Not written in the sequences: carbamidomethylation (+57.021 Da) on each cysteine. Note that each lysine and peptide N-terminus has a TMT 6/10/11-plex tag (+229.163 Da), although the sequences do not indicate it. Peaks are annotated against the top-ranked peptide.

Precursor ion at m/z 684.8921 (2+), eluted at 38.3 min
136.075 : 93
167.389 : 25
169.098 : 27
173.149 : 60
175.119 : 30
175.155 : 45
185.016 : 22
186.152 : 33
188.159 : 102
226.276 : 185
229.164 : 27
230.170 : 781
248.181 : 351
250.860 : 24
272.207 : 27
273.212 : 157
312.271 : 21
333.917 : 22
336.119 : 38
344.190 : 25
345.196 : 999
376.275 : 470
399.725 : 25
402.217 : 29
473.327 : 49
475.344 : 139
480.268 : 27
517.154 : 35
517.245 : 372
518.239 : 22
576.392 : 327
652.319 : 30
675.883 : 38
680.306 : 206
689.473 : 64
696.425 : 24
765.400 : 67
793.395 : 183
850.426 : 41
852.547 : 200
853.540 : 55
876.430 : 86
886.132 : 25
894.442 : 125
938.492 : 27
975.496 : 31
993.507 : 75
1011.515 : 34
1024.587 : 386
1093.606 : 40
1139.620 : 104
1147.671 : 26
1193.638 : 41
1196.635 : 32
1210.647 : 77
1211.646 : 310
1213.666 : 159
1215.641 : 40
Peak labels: y1 +K = 376.275, y2 +V = 475.344, y3 +T = 576.392, y4 +I = 689.473, y5 +Y = 852.547, y7 +GD = 1024.587, b1 +N[Deamidated] = 345.196, b2 +G = 402.217, b3 +D = 517.245, b4 +Y = 680.306, b5 +I = 793.395, b6 +T = 894.442, b7 +V = 993.507, b6-18 = 876.430, b7-18 = 975.496, a5 = 765.400, precursor-18^2 = 675.883, GDY internal = 336.119, immonium Y = 136.075, cleaved tag = 230.170
Leading candidate: N[Deamidated]GDYITVK
ID confidence: high, 99%
Modifications: deamidation on N1
Formula: C56[13C]8H103N11[15N]2O19
Bond coverage: 7 of 7
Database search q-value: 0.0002
Protein match: M-phase phosphoprotein 8 (MPHOSPH8, Q99549)
Residues: 576-583
Order not shown by the fragments: none

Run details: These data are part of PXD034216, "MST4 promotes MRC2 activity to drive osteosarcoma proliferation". organism=Homo sapiens. Sample details: strain: SaOS-2; material: osteosarcoma cells; tmt mix: MST4 overexpression and empty vector control, three replicates each. The proteins were cleaved with trypsin. The instrument was Orbitrap Fusion, and the fragmentation method was HCD.